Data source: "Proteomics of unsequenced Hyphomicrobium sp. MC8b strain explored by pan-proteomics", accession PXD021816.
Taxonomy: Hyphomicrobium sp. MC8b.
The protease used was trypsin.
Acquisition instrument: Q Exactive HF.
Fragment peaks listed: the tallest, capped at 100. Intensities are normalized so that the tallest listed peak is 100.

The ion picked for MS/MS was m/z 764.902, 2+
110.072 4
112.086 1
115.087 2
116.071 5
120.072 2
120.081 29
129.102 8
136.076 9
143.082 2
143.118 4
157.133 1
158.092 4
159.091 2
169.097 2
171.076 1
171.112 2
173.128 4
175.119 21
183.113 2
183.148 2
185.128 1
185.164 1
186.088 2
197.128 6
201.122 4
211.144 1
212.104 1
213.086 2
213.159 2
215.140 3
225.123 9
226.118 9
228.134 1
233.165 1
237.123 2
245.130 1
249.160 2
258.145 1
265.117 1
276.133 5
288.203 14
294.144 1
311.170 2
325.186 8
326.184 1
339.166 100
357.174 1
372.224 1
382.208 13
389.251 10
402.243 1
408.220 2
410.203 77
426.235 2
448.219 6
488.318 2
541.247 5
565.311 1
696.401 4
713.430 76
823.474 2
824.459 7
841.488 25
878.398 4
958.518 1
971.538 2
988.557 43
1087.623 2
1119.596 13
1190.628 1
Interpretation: [-17.0265]-QLNAMFQPQVTLR
Estimated confidence: 0.99
Modified residues: cyclisation to pyroglutamate on the N-terminus
Calculated mass: 1527.7868 Da
Precursor neutral mass: 1527.789 Da
What each peak is:
b(3)+ 339.17
b(4)+ 410.20
y(6)+ 713.43
y(8)+ 988.56
imm F 120.08
y(7)+ 841.49
y(1)+ 175.12
y(2)+ 288.20
a(4)+ 382.21
y(9)+ 1119.60
y(3)+ 389.25
b(2)+ 225.12
int. QP 226.12
int. PQV 325.19
y(7)-NH3+ 824.46
a(2)+ 197.13
int. FQ 276.13
b(5)+ 541.25
int. VT 201.12
y(1)-NH3+ 158.09
y(6)-NH3+ 696.40
int. VT-CO 173.13
int. TL 215.14
y(4)+ 488.32
y(7)-H2O+ 823.47
a(3)+ 311.17
int. NA 186.09
y(8)-NH3+ 971.54
int. VT-H2O 183.11
int. PQVT 426.24
y(10)+ 1190.63
y(3)-NH3+ 372.22
int. LN 228.13
imm R-NH3 112.09